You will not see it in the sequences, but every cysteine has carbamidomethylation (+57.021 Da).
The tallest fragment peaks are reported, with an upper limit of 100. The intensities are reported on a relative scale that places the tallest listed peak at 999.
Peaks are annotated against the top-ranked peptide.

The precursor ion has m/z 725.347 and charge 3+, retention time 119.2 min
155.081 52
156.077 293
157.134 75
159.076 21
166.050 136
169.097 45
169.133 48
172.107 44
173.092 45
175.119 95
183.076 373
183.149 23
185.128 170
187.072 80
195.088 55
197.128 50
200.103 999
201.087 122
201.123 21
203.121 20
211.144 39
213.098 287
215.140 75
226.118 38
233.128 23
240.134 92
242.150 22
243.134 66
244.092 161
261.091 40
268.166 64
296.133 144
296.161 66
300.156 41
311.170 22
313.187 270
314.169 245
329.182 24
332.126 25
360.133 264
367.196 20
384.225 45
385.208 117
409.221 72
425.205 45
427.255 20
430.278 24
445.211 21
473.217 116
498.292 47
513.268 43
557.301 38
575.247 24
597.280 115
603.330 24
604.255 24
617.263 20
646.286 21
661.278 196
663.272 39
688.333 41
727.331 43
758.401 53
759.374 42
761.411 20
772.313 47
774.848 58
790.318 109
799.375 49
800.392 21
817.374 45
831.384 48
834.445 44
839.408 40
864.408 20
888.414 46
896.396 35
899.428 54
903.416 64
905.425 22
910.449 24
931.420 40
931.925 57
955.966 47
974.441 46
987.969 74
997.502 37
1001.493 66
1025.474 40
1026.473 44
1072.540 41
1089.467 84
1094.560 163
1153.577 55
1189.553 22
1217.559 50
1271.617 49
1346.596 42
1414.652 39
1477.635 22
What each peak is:
y1: 156.077
y2: 213.098
y3: 360.133
y4: 473.217
y5: 604.255
y6: 661.278
y7: 790.318
y8: 903.416
y9: 974.441
y10: 1089.467
y11: 1217.559
y12: 1346.596
y13: 1477.635
y14 2+: 774.848
y15 2+: 831.384
y17 2+: 931.420
y18 2+: 987.969
b2: 200.103
b3: 313.187
b4: 384.225
b5: 513.268
b12: 1271.617
y2-H2O: 195.088
y3-CH4SO: 296.133
y4-CH4SO: 409.221
y6-CH4SO: 597.280
y7-H2O: 772.313
y8-CH4SO: 839.408
y9-CH4SO: 910.449
y10-CH4SO: 1025.474
y18-CH4SO 2+: 955.966
b2-NH3: 183.076
b3-NH3: 296.161
b4-NH3: 367.196
b17-NH3 2+: 899.428
a2: 172.107
internal LA-CO: 157.134
internal DA-CO: 159.076
internal AE-CO: 173.092
internal LA: 185.128
internal DA: 187.072
internal AE: 201.087
internal EL-CO: 215.140
internal QL: 242.150
internal EL: 243.134
internal ME: 261.091
internal DAL: 300.156
internal LAE: 314.169
internal AME: 332.126
internal AELA: 385.208
internal LAEL: 427.255
internal ELAM: 445.211
y17 2+ isotope: 931.925
y10-CH4SO isotope: 1026.473
Putative IDs:
  AQLAELAMEKDALEGMIM(+15.99)GH	99%
Calculated mass: 2173.0217 Da | Taxon: Ruegeria pomeroyi | Neutral mass: 2173.019 Da | Stretches of unproven order: A1-Q2

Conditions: Species in the dataset: Alteromonas macleodii and Ruegeria pomeroyi DSS-3. Sample conditions: strain: DSS-3; material: cells; medium: acetate. Proteolysis was carried out with trypsin. Data acquired on Orbitrap Fusion.